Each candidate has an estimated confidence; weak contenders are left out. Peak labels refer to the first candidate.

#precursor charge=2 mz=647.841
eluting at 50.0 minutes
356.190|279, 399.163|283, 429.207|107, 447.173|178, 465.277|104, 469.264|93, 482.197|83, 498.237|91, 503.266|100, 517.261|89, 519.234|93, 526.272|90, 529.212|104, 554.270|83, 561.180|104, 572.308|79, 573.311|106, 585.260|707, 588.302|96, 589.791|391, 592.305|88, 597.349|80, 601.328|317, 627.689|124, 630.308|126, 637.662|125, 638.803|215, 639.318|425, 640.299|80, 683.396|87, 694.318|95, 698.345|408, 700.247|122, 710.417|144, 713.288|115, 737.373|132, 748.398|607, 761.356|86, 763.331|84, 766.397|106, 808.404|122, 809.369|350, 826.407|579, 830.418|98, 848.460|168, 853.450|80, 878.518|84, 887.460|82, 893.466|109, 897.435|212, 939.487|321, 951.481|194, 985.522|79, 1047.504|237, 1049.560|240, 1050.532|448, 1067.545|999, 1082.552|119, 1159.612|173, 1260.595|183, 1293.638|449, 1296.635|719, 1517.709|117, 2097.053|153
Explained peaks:
| m/z | ion |
|---|---|
| 399.163 | y3 +DQH |
| 585.260 | y5 +SV |
| 698.345 | y6 +I |
| 826.407 | y7 +Q |
| 939.487 | y8 +L |
| 1067.545 | y9 +Q |
| 356.190 | b3 +VQQ |
| 710.417 | b6 +LQI |
| 808.404 | y7-H2O |
| 809.369 | y7-NH3 |
| 1050.532 | y9-NH3 |
| 589.791 | y10-NH3^2 |
| 878.518 | b8-H2O |
| 639.318 | precursor-NH3^2 |
Possible identities:
  VQQLQISVDQH (secure, 99%)
Modified residues: none
Theoretical neutral mass: 1293.6677 Da
Matched intensity: 42%
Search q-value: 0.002
Protein match: Keratin, type II cytoskeletal 4 (KRT4, P19013)
Protein positions: 334-344
Precursor neutral mass: 1293.667 Da
Order taken from the database: V1-Q2, S7-V8, D9-H11

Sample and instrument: Species of origin: Homo sapiens. Sample details: material: esophageal biopsy. The digest was prepared with trypsin. The spectra were recorded on timsTOF Pro 2.